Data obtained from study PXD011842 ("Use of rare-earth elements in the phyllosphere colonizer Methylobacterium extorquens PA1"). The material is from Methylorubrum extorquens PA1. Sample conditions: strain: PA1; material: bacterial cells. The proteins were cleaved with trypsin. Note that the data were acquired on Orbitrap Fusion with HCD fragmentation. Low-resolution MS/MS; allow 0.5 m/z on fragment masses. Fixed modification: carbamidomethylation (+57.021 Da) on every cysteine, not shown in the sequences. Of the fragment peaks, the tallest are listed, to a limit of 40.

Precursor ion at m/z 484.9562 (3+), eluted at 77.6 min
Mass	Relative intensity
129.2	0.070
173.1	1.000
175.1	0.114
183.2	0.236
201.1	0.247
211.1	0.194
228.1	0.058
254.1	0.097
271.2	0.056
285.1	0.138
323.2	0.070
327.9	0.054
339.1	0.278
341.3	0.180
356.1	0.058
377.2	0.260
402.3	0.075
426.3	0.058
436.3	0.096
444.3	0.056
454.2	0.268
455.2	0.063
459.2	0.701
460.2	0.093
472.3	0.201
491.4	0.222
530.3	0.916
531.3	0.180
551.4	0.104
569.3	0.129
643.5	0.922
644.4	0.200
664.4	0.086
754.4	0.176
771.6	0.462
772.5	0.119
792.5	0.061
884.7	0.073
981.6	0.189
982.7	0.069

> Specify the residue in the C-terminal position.
The residue is arginine (R).

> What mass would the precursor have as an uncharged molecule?
1451.847 Da, from (m/z − 1.00728) × 3.

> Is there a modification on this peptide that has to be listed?
No, none to report.

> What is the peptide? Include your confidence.
SLGTLPIQLAGNIR
Est. probability: 0.99

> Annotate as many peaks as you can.
173.1	a2
175.1	y1
183.2	b2-H2O
201.1	b2
271.2	y2-NH3
341.3	b4-H2O
402.3	y3
444.3	a5
454.2	b5-H2O
455.2	b5-H2O 13C
459.2	y4
460.2	y4 13C
472.3	b5
491.4	y9 2+
530.3	y5
531.3	y5 13C
551.4	b6-H2O
569.3	b6
643.5	y6
644.4	y6 13C
664.4	b7-H2O
754.4	y7-NH3
771.6	y7
772.5	y7 13C
792.5	b8-H2O
884.7	y8
981.6	y9
982.7	y9 13C

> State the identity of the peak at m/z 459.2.
Identity of m/z 459.2: y4 - the last 4 residues (GNIR), charge 1+.